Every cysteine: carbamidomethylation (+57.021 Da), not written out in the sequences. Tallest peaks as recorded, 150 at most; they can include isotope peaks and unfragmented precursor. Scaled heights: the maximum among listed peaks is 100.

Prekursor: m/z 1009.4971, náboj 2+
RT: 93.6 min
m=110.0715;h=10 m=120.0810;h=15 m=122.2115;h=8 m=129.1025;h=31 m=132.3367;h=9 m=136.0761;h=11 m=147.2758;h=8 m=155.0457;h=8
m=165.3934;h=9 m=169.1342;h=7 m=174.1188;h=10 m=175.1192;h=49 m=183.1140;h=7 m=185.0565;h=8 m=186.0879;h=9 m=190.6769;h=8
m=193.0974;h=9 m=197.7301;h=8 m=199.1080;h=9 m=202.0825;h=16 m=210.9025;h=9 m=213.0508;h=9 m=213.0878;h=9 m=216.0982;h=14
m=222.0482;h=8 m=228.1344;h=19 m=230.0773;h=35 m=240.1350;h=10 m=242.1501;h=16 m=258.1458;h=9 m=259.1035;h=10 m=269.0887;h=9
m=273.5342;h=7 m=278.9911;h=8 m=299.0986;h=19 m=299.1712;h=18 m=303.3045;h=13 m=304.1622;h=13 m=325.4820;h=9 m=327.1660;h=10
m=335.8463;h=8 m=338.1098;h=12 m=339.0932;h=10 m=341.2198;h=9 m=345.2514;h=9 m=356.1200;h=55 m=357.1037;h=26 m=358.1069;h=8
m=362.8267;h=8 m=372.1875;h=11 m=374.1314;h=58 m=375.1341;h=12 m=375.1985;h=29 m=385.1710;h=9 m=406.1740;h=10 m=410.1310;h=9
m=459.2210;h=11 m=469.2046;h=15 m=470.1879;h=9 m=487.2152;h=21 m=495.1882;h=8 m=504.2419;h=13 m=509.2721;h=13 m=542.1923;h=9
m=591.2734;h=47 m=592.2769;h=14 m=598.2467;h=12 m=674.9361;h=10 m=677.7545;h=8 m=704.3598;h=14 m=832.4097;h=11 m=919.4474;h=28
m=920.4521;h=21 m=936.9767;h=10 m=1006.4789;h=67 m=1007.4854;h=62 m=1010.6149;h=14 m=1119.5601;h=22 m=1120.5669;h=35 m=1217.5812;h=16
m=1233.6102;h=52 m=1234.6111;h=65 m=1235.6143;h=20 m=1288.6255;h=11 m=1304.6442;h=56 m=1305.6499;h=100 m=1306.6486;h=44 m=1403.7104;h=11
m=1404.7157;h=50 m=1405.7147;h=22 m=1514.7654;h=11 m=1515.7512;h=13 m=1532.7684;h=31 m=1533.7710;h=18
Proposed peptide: DNSGIQVANLSSQLSEAER, almost certain, 99%
PTMs: none | Chemical formula: C81H136N26O34 | Monoisotopic mass: 2016.9712 Da | Bonds covered: 16 of 18 | Organism: Mus musculus | Precursor neutral mass: 2016.980 Da
Ions assigned:
y1: 175.1192
y2: 304.1622
y3: 375.1985
y4: 504.2419
y5: 591.2734
y6: 704.3598
y7: 832.4097
y8: 919.4474
y9: 1006.4789
y10: 1119.5601
y11: 1233.6102
y12: 1304.6442
y13: 1403.7104
b2: 230.0773
b4: 374.1314
b5: 487.2152
b2-NH3: 213.0508
b3-H2O: 299.0986
b4-H2O: 356.1200
b4-NH3: 357.1037
b5-H2O: 469.2046
b5-NH3: 470.1879
b6-NH3: 598.2467
a2: 202.0825
a5: 459.2210
internal AN: 186.0879
internal SQ: 216.0982
internal QV: 228.1344
internal SGI-H2O: 240.1350
internal IQ: 242.1501
internal SGI: 258.1458
internal NSG: 259.1035
internal GIQ: 299.1712
internal IQV: 341.2198
internal NSGI: 372.1875
b4-NH3 isotope: 358.1069
b4 isotope: 375.1341
y5 isotope: 592.2769
y8 isotope: 920.4521
y9 isotope: 1007.4854
y11 isotope: 1234.6111
y11 2nd isotope: 1235.6143

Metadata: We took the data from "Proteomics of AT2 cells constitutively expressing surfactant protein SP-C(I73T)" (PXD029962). Species of origin: Mus musculus. Experimental condition: strain: C57BL/6J; material: isolated lung alveolar type 2 cells; genotype: Sftpc I73T knock-in with Emc3 deletion in AT2 cells (I73T/CreERT;Emc3 flox/flox). Proteins were proteolysed with trypsin. Setup: Q Exactive HF, HCD.